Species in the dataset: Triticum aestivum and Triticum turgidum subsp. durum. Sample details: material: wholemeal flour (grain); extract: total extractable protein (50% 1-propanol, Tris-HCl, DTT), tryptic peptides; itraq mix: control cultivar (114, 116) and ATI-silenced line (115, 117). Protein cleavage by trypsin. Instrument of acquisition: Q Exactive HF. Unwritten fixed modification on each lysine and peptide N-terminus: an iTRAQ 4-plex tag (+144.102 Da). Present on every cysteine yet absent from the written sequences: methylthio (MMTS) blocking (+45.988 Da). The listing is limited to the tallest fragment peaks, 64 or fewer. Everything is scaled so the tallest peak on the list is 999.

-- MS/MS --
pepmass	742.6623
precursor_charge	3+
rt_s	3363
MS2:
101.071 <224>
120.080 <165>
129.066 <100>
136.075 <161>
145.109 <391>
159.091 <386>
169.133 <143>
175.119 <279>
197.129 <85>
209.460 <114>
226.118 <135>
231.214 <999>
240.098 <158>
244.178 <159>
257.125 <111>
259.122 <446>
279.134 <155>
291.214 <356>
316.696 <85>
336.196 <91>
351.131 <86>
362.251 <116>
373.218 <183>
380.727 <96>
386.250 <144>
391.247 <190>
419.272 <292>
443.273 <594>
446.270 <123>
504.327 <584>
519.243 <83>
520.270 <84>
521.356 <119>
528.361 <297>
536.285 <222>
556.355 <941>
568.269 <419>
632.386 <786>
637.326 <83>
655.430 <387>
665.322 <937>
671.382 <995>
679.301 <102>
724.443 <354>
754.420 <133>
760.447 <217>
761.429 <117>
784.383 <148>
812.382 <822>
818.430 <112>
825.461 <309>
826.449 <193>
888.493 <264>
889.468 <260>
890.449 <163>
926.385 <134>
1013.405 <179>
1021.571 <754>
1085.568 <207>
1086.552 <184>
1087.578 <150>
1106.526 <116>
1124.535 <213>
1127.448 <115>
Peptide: VEYEFWTNSNDECGAK, confident
Modified residues: only the fixed ones | Calculated monoisotopic mass: 2224.9649 Da | Bonds covered: 12 of 15 | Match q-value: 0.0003 | Measured neutral mass: 2224.965 Da | Residues whose order the peaks leave open: W6-T7, N10-E12
Assignments: 120.080 immonium F; 136.075 immonium Y; 145.109 tag ion; 159.091 immonium W; 244.178 b1; 291.214 y1; 362.251 y2; 373.218 b2; 419.272 y3; 536.285 b3; 568.269 y4; 637.326 a4; 665.322 b4; 679.301 y5-H2O; 812.382 b5; 926.385 y7; 1013.405 y8; 1127.448 y9